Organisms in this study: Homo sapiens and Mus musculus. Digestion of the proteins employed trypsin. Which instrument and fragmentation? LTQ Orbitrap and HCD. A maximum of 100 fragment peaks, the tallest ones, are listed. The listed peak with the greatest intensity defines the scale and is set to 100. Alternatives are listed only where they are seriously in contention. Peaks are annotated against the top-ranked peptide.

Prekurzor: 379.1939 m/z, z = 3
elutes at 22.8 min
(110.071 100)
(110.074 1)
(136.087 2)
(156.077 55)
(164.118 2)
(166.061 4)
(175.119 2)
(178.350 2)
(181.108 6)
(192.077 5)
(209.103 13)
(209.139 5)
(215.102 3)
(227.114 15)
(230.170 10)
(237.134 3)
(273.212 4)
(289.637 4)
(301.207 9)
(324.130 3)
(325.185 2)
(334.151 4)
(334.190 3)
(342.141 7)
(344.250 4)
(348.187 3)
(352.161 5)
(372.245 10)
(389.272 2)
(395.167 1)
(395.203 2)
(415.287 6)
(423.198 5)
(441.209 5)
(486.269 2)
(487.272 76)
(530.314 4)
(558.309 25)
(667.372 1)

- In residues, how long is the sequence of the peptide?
  9 residues.

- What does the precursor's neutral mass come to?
  1134.560 Da = 3 × (m/z − 1.00728).

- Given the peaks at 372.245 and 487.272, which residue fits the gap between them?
  The difference is 115.027, which corresponds to aspartate (D), residue mass 115.027.

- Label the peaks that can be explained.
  {"y1": 156.08, "y2": 227.11, "y3": 342.14, "y4": 441.21, "y5^2+": 289.64, "b1": 301.21, "b2": 372.25, "b3": 487.27, "b4": 558.31, "b5^2+": 348.19, "y2-H2O": 209.10, "y3-H2O": 324.13, "y4-H2O": 423.20, "a1": 273.21, "a2": 344.25, "a4": 530.31, "internal HV-CO": 209.14, "internal VD": 215.10, "internal HV": 237.13, "internal HVD": 352.16, "internal ADAH": 395.17, "Imm-H": 110.07, "cleaved tag": 230.17}

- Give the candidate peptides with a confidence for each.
  (+229.16)-AADAHVDAH (0.99)

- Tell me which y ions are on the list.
  y1, y2, y3, y4 and y5.

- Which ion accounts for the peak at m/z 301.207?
  Ion b1 is the peak at m/z 301.207: the first residue (A), charge 1+.

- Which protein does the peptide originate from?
  Adenosine kinase (Adk, P55264, Mus musculus), residues 119 to 127.